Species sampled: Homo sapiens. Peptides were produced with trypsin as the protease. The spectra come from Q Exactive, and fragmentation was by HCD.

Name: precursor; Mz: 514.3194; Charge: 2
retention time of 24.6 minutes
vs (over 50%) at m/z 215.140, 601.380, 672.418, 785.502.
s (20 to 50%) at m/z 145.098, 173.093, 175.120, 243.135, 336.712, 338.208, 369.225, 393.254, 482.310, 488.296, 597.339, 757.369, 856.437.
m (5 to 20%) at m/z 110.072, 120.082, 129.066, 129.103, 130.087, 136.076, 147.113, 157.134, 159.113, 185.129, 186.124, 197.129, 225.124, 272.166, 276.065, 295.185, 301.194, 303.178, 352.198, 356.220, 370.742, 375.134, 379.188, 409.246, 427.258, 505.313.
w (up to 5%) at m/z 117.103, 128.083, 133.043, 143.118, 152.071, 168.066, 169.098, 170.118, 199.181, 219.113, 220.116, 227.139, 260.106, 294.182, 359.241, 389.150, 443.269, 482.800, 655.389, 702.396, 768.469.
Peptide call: EILALK[+57.0215]QR 90%
Molecular formula: C45H82N14O13 | Precursor mass error: +5.5 ppm | Explained intensity: 58% | Bonds covered: 6 of 7 | Protein match: Phosphoenolpyruvate carboxykinase, cytosolic [GTP] (PCK1, P35558) | Species: Homo sapiens | Neutral mass: 1026.624 Da
Matched peaks: 157.13 internal LA-CO; 175.12 y1+; 185.13 internal LA; 215.14 a2+; 225.12 b2-H2O+; 243.14 b2+; 301.19 y4++; 303.18 y2+; 336.71 y5++; 338.21 b3-H2O+; 356.22 b3+; 393.25 y6++; 409.25 b4-H2O+; 427.26 b4+; 488.30 y3+; 505.31 precursor-H2O++; 601.38 y4+; 655.39 y5-NH3+; 672.42 y5+; 768.47 y6-NH3+; 785.50 y6+